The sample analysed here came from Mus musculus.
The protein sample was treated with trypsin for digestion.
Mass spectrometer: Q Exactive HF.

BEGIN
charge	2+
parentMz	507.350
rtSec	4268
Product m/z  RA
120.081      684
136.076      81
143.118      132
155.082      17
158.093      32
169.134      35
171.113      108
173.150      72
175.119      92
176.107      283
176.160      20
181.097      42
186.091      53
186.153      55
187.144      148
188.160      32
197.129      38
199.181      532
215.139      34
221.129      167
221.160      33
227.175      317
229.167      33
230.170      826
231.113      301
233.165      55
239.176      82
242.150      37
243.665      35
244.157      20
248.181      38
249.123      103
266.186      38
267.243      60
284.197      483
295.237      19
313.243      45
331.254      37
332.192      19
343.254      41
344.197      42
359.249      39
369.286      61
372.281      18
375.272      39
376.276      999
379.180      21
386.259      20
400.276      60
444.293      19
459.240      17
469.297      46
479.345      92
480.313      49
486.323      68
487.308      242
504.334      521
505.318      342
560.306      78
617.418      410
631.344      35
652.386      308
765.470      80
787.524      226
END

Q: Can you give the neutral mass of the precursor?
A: Neutral mass = 2 × (m/z − 1.00728) = 1012.685 Da.

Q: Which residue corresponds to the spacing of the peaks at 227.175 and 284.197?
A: For a gap of 57.022, the match is glycine (G), with residue mass 57.021.

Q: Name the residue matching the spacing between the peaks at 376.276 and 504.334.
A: Observed difference: 128.058. Matching residue: glutamine (Q). Residue mass: 128.059.

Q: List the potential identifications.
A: LLGLLQK(+229.16)
P(correct): 95%

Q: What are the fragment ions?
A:
143.118: internal-LG-CO
171.113: internal-LG
199.181: a2
227.175: b2
230.170: intact tag
242.150: internal-LQ
266.186: b3-H2O
284.197: b3
359.249: y1-NH3
376.276: y1
486.323: y2-H2O
487.308: y2-NH3
504.334: y2
617.418: y3
787.524: y5

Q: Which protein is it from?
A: Sepiapterin reductase (Spr, Q64105), residues 242 to 248 (other genes whose proteins hold it: 1).

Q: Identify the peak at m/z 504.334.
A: m/z 504.334 = y2; the last 2 residues (QK), charge 1+.

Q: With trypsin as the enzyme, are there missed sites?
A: The peptide contains none.

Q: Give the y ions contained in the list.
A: y1, y2, y3 and y5.